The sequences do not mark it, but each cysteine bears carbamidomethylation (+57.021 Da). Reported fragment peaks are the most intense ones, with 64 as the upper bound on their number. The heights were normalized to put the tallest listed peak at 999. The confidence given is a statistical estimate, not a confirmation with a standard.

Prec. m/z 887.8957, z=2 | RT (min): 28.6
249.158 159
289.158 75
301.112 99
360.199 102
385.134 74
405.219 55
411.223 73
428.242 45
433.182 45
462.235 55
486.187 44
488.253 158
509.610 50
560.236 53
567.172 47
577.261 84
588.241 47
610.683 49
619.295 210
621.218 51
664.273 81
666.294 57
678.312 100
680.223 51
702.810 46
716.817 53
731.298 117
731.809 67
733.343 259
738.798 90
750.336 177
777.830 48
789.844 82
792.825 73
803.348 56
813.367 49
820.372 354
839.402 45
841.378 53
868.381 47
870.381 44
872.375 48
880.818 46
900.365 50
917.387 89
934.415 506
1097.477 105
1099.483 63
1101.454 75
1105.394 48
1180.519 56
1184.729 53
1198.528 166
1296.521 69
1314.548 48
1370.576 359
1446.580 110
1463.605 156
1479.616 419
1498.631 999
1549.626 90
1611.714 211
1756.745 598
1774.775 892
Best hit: YLQGDTYNSNMQANR (prob. 0.99)
PTMs: none | Intensity explained: 61% | Cleavages seen: 13 of 14 | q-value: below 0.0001
Ions assigned: 249.16: a2 | 289.16: y2 | 301.11: int QGD | 360.20: y3 | 405.22: b3 | 462.24: b4 | 488.25: y4 | 560.24: b5-NH3 | 577.26: b5 | 619.30: y5 | 678.31: b6 | 733.34: y6 | 803.35: y7-NH3 | 820.37: y7 | 841.38: b7 | 917.39: y8-NH3 | 934.42: y8 | 1097.48: y9 | 1180.52: y10-H2O | 1198.53: y10 | 1296.52: y11-NH3 | 1370.58: y12 | 1498.63: y13 | 1611.71: y14 | 1774.78: p

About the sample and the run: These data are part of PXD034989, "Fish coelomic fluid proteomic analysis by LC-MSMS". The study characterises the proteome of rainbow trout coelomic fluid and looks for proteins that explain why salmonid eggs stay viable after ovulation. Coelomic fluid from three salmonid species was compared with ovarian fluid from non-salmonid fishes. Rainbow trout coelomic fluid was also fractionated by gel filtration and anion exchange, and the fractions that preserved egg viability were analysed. Proteins were cut into peptides with trypsin. Acquisition instrument: timsTOF Pro.